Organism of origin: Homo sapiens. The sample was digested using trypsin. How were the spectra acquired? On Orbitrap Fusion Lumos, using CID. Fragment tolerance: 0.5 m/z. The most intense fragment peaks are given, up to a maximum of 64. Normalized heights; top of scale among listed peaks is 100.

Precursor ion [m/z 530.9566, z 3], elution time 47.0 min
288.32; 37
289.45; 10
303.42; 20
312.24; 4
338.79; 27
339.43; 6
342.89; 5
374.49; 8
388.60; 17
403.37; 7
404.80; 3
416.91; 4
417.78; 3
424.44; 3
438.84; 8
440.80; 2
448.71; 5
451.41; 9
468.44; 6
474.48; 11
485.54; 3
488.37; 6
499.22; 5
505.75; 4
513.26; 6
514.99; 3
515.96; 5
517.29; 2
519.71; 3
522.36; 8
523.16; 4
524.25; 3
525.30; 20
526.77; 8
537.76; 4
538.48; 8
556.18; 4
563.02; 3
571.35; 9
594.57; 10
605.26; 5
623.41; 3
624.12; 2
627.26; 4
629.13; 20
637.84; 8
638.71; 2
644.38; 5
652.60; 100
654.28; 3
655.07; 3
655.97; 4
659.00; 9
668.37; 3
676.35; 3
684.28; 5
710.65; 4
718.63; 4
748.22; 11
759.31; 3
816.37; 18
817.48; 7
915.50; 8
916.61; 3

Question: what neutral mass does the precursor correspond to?
Mass (neutral) 1589.848 Da, computed as (m/z − 1.00728) × 3.

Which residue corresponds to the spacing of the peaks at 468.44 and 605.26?
The distance between the peaks is 136.82, which fits the residue mass of histidine (H), 137.06.

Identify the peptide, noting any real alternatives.
[TMTpro]-YHAVGDQLDLR [99%]

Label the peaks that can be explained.
b9^2+	652.60
y2	288.32
b3^2+	338.79
b2^2+	303.42
prec-H2O^3+	525.30
y7	816.37
b4^2+	388.60
b6^2+	474.48
y8	915.50
y3	403.37
y7 M+1	817.48
b1	468.44
y5	644.38
b2	605.26
b3	676.35
y8 M+1	916.61
y6	759.31

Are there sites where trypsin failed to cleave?
No site was missed.

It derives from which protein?
Envoplakin (EVPL, Q92817), residues 731 to 741.